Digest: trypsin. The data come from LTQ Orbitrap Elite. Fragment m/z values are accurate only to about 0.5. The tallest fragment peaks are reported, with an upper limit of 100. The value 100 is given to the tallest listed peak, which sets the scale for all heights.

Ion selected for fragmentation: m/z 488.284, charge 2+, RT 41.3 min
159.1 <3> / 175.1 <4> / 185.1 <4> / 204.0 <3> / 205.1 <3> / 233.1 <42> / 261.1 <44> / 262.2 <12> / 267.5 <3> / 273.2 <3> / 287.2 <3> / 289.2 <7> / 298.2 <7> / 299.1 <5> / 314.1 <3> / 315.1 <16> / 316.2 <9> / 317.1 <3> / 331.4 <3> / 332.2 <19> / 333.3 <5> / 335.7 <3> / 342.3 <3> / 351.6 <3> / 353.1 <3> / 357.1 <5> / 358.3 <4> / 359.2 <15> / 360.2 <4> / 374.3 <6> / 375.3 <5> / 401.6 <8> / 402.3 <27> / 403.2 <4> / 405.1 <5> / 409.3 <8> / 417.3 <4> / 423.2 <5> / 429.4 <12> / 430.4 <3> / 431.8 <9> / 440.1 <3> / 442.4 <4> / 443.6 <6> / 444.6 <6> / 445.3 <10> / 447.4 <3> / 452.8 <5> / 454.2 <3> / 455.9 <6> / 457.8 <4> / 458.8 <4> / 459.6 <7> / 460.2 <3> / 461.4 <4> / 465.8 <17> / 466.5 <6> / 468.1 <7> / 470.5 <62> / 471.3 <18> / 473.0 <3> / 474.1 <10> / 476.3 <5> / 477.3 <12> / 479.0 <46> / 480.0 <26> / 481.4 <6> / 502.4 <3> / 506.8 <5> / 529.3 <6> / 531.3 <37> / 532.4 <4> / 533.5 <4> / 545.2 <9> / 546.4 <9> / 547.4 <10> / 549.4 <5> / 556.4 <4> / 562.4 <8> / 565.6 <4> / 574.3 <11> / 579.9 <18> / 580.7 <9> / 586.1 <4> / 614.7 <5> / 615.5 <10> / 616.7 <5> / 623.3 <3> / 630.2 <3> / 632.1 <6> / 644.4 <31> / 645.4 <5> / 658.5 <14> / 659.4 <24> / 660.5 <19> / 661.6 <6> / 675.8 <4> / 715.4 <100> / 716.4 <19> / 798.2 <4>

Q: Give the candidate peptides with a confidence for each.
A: LFALELNR
Assignment confidence: high
Other contenders: none found

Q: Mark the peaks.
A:
mz,ion
175.1,y1+
289.2,y2+
402.3,y3+
531.3,y4+
644.4,y5+
715.4,y6+
431.8,y7++
261.1,b2+
332.2,b3+
445.3,b4+
574.3,b5+
556.4,b5-H2O+
233.1,a2+
659.4,a6+
479.0,precursor-H2O++
403.2,y3+ 13C
532.4,y4+ 13C
645.4,y5+ 13C
716.4,y6+ 13C

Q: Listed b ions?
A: b2, b3, b4 and b5.